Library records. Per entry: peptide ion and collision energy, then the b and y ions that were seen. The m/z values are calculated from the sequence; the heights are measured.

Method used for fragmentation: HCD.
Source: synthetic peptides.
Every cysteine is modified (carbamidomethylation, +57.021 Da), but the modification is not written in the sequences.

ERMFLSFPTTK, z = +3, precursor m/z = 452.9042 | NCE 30
147.113	34	y1
223.634	24	y4 2+
248.160	19	y2
286.151	7	b2
349.208	17	y3
417.191	15	b3
446.261	100	y4
564.260	56	b4
593.329	13	y5
677.344	18	b5
680.361	32	y6
764.376	24	b6

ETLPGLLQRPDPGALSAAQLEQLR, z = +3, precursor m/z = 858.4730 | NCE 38
175.119	47	y1
231.098	52	b2
288.203	12	y2
344.182	3	b3
393.727	1	y6 2+
416.262	38	y3
498.256	7	b5
545.304	32	y4
611.340	9	b6
658.388	40	y5
677.378	3	y13 2+
687.872	2	b13 2+
724.424	3	b7
783.418	1	y15 2+
786.447	31	y6
857.484	43	y7
861.468	10	y16 2+
925.498	9	y17 2+
928.521	30	y8
982.040	17	y18 2+
1008.584	1	b9
1015.553	56	y9
1038.582	6	y19 2+
1067.092	22	y20 2+
1115.619	84	y21 2+
1128.637	15	y10
1172.161	3	y22 2+
1199.674	4	y11
1220.663	5	b11
1256.696	4	y12
1353.749	100	y13
1374.738	2	b13
1445.775	3	b14
1565.828	8	y15

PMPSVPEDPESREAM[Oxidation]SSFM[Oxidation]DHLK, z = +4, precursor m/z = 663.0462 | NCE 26
147.113	8	y1
229.101	59	b2
397.256	8	y3
512.254	22	b5
599.603	84	y15 3+
637.945	7	y16 3+
659.318	10	y5
713.310	73	y18 3+
738.349	7	b7
746.333	11	y19 3+
785.853	5	y13 2+
806.387	9	y6
807.695	100	y21 3+
850.374	4	y14 2+
853.376	15	b8
893.419	10	y7
898.901	48	y15 2+
956.414	15	y16 2+
980.451	5	y8
1069.447	68	b19 2+
1069.462	68	y18 2+